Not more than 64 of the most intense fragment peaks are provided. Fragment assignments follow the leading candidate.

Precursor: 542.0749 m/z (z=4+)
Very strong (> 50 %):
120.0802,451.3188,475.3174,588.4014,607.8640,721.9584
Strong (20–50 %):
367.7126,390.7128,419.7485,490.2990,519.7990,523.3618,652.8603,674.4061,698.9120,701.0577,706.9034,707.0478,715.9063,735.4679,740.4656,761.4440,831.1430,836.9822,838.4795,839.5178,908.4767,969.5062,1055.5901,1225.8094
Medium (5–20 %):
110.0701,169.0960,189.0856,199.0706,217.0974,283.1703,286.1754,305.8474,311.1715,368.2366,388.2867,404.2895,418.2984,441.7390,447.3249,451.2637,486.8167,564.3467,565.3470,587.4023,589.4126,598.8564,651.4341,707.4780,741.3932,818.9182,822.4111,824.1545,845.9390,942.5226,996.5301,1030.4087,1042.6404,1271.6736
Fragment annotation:
ion	m/z
imm F	120.08
a2	447.32
y1	451.32
b2	475.32
y4^2	564.35
b3	588.40
y5-H2O^2	598.86
y5^2	607.86
y7-H2O^2	706.90
a4	707.48
y7^2	715.91
b4	735.47
y9-H2O^2	836.98
b5	838.48
Ranking:
  [TMTpro]-AVLFCLSEDK[TMTpro]K[TMTpro]: 0.99
Molecular formula: C80[13C]21H168N16[15N]6O26S
Monoisotopic mass: 2164.2747 Da
Error: -2.0 ppm
Bonds covered: 7 of 10
Order not fixed by the main ion series: A1-V2, E8-K10

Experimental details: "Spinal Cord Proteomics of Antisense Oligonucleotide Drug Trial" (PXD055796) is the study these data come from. The sample was obtained from Homo sapiens. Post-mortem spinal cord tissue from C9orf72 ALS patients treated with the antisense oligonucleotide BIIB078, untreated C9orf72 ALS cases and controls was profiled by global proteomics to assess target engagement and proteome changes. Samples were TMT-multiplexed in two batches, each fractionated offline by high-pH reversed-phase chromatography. Peptides were generated by digestion with trypsin. Setup: Orbitrap Astral, HCD.